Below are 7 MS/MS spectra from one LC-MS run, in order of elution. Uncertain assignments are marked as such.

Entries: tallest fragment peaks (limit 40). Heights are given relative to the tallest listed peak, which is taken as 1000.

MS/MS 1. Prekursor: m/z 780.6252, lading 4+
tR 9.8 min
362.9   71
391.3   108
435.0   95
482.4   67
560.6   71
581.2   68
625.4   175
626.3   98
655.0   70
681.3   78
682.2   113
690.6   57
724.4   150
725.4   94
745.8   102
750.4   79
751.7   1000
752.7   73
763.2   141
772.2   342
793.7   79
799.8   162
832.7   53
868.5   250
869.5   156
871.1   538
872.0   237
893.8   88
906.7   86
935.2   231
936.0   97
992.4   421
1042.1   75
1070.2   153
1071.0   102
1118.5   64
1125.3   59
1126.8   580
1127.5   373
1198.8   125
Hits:
1. (+229.16)-GPP(+15.99)GAVGSP(+15.99)GVNGAP(+15.99)GEAGRDGNP(+15.99)GSDGPP(+15.99)GR (prob. 30%)
2. none of these (prob. 70%)
Annotated peaks:
362.9  b6++
391.3  b7++
435.0  b8++
581.2  y18+++
625.4  b5
724.4  b6
751.7  y24+++
832.7  y27+++
868.5  b8
869.5  b8 iso1
871.1  y18++
906.7  y19++
935.2  y20++
1070.2  y23++
1125.3  b23++
1126.8  y24++
1198.8  y26++

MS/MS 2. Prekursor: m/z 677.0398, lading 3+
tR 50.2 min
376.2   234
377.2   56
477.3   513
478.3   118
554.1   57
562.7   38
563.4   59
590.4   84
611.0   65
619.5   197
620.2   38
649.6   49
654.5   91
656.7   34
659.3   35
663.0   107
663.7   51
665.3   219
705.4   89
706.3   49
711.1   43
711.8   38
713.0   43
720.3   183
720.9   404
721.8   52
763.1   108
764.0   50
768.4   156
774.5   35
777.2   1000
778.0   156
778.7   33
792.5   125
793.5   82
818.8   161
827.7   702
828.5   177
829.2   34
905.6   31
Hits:
1. NGGLGHM(+15.99)NITLLSDITK(+229.16) (prob. 90%)
Mods: oxidation on M7 and a TMT 6/10/11-plex tag on K17
Formula: C84[13C]4H150N23[15N]O28S
Calculated mass: 2028.0877 Da
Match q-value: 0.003
Annotated peaks:
376.2  y1
377.2  y1 iso1
477.3  y2
478.3  y2 iso1
590.4  y3
619.5  b12++
663.0  b13++
665.3  b7-H2O
705.4  y4
706.3  y4 iso1
720.3  b14++
774.5  y5-H2O
777.2  b15++
792.5  y5
793.5  y5 iso1
827.7  b16++
905.6  y6

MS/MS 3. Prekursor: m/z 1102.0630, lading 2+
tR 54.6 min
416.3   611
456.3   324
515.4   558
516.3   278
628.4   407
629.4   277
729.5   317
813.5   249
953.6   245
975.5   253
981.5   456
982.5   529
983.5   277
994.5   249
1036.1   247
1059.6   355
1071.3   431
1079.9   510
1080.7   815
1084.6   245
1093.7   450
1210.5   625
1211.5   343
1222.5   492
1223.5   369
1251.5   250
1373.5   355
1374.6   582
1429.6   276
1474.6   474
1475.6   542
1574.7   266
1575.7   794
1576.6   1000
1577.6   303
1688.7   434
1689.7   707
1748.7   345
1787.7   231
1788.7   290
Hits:
1. (+229.16)-GEVITTYC(+125.05)PANN(+0.98)EPIAR (prob. 65%)
2. (+229.16)-GEVITTYC(+125.05)PAN(+0.98)NEPIAR (prob. 25%)
3. none of these (prob. 10%)
Annotated peaks (best match):
416.3  b2
456.3  y4
515.4  b3
628.4  b4
729.5  b5
813.5  b6-NH3
975.5  b7-H2O
982.5  y9
983.5  y9 iso1
1210.5  y10
1211.5  y10 iso1
1373.5  y11
1474.6  y12
1475.6  y12 iso1
1575.7  y13
1688.7  y14
1787.7  y15
1788.7  y15 iso1

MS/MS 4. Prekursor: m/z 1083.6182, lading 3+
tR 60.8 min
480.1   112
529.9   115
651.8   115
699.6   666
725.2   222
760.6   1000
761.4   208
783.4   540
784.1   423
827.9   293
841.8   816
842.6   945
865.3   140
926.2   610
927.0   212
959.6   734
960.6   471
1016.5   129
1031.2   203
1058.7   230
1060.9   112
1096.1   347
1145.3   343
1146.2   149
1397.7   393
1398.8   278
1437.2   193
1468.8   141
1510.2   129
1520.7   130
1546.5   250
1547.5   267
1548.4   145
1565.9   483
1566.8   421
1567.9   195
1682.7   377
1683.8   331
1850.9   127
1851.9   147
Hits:
1. (+229.16)-SNC(+125.05)K(+229.16)PSTFAYPAPLEVPK(+229.16)EK(+229.16) at M+1 (prob. 90%)
2. (+229.16)-SN(+0.98)C(+125.05)K(+229.16)PSTFAYPAPLEVPK(+229.16)EK(+229.16) (prob. 10%)
Deamidation and a 13C precursor both add about 1 Da.
Mods: a TMT 6/10/11-plex tag on the N-terminus, N-ethylmaleimide on C3, a TMT 6/10/11-plex tag on K4, a TMT 6/10/11-plex tag on K18 and a TMT 6/10/11-plex tag on K20
Formula: C138[13C]16H243N29[15N]4O40S
Calculated mass: 3246.8134 Da
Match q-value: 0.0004
Annotated peaks (best match):
480.1  y4++
529.9  y5++
651.8  b7++
699.6  y8++
725.2  b8++
760.6  b9++
783.4  y10++
841.8  b10++
865.3  y11++
926.2  b12++
959.6  y4
960.6  y4 iso1
1016.5  b4
1031.2  b14++
1058.7  y5
1145.3  b16++
1397.7  y8
1398.8  y8 iso1
1437.2  b19++
1468.8  y9
1565.9  y10
1566.8  y10 iso1
1682.7  b10
1683.8  b10 iso1
1850.9  b12
1851.9  b12 iso1

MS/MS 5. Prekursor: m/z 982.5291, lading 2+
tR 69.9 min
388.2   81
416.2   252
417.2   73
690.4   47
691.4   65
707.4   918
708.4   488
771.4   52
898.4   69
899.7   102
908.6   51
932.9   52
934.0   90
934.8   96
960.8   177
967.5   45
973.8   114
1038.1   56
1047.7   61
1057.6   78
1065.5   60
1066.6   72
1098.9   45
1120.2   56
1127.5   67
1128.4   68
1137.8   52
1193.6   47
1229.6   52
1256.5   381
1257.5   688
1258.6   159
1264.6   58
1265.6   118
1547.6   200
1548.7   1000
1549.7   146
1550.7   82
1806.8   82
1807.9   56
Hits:
1. (+229.16)-WPWAQSAAEPPPAGLR at M+1 (prob. 90%)
Mods: a TMT 6/10/11-plex tag on the N-terminus
Formula: C89[13C]4H136N23[15N]O23
Calculated mass: 1962.0315 Da
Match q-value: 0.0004
Annotated peaks:
388.2  a1
416.2  b1 or y4
690.4  y7-NH3
707.4  y7
708.4  y7 iso1
898.4  b5
967.5  b6-H2O
973.8  precursor-NH3++
1065.5  y11
1127.5  b8
1193.6  y12
1256.5  b9
1264.6  y13
1547.6  y15 or b12

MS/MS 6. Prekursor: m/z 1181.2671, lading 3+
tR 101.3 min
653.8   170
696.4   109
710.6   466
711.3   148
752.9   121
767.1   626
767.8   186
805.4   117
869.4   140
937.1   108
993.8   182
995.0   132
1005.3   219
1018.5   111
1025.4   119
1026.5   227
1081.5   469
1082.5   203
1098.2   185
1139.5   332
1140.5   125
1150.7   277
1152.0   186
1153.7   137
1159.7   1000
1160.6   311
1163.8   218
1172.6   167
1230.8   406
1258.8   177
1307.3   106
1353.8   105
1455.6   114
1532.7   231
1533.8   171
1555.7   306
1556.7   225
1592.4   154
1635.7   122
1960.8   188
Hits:
1. (+229.16)-M(+15.99)QHLNPDPQLIPDQITTDVNPEC(+125.05)LVSPR at M+1 (prob. 80%)
2. none of these (prob. 20%)
Annotated peaks:
653.8  b9++
710.6  b10++
767.1  b11++
869.4  b5
937.1  b14++
993.8  b15++
1005.3  y17++
1025.4  y8
1081.5  b7
1082.5  b7 iso1
1139.5  y9
1140.5  y9 iso1
1152.0  b18++
1230.8  y21++
1258.8  b20++
1307.3  b21++
1353.8  y11
1532.7  b11
1533.8  b11 iso1
1555.7  y13
1556.7  y13 iso1
1635.7  b26++

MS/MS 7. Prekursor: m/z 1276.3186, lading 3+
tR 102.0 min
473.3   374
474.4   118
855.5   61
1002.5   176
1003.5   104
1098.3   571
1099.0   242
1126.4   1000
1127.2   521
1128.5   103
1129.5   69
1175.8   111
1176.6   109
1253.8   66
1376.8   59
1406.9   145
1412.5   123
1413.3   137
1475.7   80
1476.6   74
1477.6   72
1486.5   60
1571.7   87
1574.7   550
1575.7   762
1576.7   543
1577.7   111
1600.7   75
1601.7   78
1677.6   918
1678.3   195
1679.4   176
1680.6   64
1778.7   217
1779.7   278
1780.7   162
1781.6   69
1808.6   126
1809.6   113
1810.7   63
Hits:
1. (+229.16)-IQDVGLM(+15.99)PMGGMVPGPVSAAAPASEAAEEEDVPK(+229.16) at M+2 (prob. 55%)
2. none of these (prob. 45%)
Annotated peaks:
473.3  y2
474.4  y2 iso1
855.5  b6
1002.5  b7
1003.5  b7 iso1
1126.4  y21++
1128.5  y8-NH3
1129.5  y8-NH3 iso1
1175.8  y22++
1412.5  y27++
1475.7  b12
1476.6  b12 iso1
1574.7  b13
1600.7  y13
1601.7  y13 iso1

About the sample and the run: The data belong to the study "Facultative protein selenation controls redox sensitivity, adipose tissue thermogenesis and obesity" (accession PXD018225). Taxon: Mus musculus. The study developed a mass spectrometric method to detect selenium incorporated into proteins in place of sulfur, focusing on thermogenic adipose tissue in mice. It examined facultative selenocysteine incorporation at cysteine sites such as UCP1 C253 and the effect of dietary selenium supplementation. Tissue homogenized with TCEP and iodoacetamide or NEM alkylation, LysC/trypsin digestion, C18 SPE; nanoLC C18 180 min gradient, data-dependent MS/MS on Orbitrap (Fusion/Velos), some experiments with TMT SPS-MS3 quantitation. Proteins were cut into peptides with trypsin. Instrument and fragmentation method: LTQ Orbitrap Velos, CID. The fragment scans are low resolution (about ±0.5 m/z).